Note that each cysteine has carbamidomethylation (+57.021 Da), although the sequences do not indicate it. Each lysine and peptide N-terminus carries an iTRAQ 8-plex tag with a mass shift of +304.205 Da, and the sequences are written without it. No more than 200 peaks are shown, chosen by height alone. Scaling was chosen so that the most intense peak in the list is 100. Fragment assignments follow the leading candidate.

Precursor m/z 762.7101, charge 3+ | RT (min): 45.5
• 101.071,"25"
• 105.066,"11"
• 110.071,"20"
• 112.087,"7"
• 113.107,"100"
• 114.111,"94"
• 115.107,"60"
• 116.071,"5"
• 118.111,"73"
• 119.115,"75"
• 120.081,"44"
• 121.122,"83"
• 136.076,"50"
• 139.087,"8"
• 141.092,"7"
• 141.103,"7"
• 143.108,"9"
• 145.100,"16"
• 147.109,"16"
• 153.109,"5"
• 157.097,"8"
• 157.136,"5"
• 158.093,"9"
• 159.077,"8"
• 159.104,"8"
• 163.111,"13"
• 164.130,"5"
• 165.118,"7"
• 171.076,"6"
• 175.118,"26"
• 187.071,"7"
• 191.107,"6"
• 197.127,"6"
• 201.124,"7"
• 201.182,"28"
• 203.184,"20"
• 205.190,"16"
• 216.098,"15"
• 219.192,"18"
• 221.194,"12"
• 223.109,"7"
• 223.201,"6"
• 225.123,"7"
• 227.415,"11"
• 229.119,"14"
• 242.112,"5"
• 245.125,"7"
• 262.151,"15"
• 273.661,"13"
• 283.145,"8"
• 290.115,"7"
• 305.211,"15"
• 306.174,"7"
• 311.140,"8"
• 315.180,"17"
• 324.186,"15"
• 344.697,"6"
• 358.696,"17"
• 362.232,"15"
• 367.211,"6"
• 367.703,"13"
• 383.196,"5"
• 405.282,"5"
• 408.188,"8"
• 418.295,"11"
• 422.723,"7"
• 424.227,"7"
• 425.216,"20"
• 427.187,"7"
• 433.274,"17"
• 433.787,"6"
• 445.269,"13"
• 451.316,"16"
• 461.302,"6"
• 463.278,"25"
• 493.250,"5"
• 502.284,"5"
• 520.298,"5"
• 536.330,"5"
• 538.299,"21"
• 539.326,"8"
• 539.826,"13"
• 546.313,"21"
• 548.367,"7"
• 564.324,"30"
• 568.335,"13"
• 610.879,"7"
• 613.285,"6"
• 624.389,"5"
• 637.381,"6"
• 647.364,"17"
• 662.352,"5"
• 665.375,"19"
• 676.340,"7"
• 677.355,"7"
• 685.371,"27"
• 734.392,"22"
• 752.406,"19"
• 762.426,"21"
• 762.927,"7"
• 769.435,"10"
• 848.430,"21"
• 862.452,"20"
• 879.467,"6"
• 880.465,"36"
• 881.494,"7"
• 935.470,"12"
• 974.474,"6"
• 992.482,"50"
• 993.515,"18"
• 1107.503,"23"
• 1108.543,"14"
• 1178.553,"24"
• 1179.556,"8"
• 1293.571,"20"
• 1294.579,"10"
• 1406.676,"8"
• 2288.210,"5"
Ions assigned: 101.071 [immonium Q]; 112.087 [immonium R-NH3]; 113.107 [tag reporter]; 114.111 [tag reporter]; 115.107 [tag reporter]; 118.111 [tag reporter]; 119.115 [tag reporter]; 121.122 [tag reporter]; 136.076 [immonium Y]; 158.093 [y1-NH3]; 159.077 [int(DA-CO)]; 175.118 [y1]; 187.071 [int(DA)]; 201.124 [int(LD-CO)]; 216.098 [int(SQ)]; 229.119 [int(LD)]; 245.125 [y2-NH3]; 262.151 [y2]; 283.145 [int(YF-CO)]; 305.211 [whole tag]; 311.140 [int(YF)]; 362.232 [b1]; 408.188 [y3-NH3]; 425.216 [y3]; 445.269 [b2-H2O]; 463.278 [b2]; 520.298 [y4-H2O]; 536.330 [a3]; 538.299 [y4]; 546.313 [b3-H2O]; 564.324 [b3]; 637.381 [a4]; 647.364 [b4-H2O]; 665.375 [b4]; 685.371 [y5]; 734.392 [b5-H2O]; 752.406 [b5]; 848.430 [y6]; 862.452 [b6-H2O]; 880.465 [b6]; 935.470 [y7]; 974.474 [y8-H2O]; 992.482 [y8]; 1107.503 [y9]; 1178.553 [y10]; 1179.556 [y10 M+1]; 1293.571 [y11]; 1294.579 [y11 M+1]; 1406.676 [y12]
Sequences that fit:
1. GTTTSQLDADGSYFLYSR | 0.99
Monoisotopic mass: 2285.1119 Da | Precursor error: -1.5 ppm | Share of listed intensity explained: 63% | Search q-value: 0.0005 | Measured neutral mass: 2285.108 Da | Stretches of unproven order: none

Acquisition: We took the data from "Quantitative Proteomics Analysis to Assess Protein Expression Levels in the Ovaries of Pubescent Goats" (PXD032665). Organism: Capra hircus. Digestion protease: trypsin. The data come from Q Exactive HF.